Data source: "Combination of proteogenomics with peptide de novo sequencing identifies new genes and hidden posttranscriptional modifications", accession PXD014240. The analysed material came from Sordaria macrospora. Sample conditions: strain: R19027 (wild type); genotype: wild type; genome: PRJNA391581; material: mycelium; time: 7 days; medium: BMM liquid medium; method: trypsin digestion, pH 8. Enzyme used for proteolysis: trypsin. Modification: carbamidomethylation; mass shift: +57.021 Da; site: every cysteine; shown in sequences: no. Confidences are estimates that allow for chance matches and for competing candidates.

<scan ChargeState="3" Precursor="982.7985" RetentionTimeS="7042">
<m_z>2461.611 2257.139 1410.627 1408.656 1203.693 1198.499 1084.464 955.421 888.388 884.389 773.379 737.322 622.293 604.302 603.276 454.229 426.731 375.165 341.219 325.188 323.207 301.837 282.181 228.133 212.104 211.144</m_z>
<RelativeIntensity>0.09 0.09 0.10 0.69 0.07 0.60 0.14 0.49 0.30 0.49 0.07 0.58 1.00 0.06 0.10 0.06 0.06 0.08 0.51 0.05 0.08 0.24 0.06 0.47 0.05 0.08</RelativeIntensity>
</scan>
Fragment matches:
  622.293 y6
  737.322 y7 +N(+0.98)
  884.389 y8 +F
  955.421 y9 +A
  1084.464 y10 +E
  1198.499 y11 +N
  1408.656 y13 +PL
  228.133 b2 +NL
  341.219 b3 +L
  323.207 b3-H2O
  211.144 int LP
  212.104 int PN
  325.188 int PLN
  375.165 int PNY
  454.229 int PLNE
  603.276 int PNYLD
Call: NLLPGMPNYLDFYPLNEAFN(+0.98)GGGFER, probability 90%
Modifications: deamidation on N20 | Molecular formula: C136H192N32O40S | Calculated monoisotopic mass: 2945.3694 Da | Mass error: +1.4 ppm | Explained intensity: 83% | Species: Sordaria macrospora